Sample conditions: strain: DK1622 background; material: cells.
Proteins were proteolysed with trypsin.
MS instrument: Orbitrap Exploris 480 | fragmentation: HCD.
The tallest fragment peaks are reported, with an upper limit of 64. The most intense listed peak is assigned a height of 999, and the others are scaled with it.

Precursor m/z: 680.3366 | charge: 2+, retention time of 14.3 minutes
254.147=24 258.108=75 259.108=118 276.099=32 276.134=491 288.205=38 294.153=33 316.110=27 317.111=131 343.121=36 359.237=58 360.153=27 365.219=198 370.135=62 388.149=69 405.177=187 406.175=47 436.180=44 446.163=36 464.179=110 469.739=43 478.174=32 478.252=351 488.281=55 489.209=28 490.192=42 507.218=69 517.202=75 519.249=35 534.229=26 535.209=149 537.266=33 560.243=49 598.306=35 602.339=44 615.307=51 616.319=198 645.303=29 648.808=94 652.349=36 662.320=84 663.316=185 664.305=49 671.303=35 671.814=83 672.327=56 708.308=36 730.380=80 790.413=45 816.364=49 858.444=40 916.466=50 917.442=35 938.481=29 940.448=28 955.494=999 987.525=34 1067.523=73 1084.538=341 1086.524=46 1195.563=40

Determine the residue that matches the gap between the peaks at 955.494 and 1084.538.
The residue matching the gap of 129.044 is glutamate (E), residue mass 129.043.

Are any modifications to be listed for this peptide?
Nope.

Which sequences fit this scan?
FQEPQNQEAIR (99%)

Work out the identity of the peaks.
| m/z | ion |
|---|---|
| 258.108 | QE internal |
| 259.108 | b2-NH3+ |
| 276.134 | b2+ |
| 288.205 | y2+ |
| 359.237 | y3+ |
| 388.149 | b3-NH3+ |
| 405.177 | b3+ |
| 469.739 | y8-NH3++ |
| 478.252 | y8++ |
| 488.281 | y4+ |
| 730.380 | y6+ |
| 858.444 | y7+ |
| 955.494 | y8+ |
| 1067.523 | y9-NH3+ |
| 1084.538 | y9+ |
| 1195.563 | y10-NH3+ |

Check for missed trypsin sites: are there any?
No missed sites.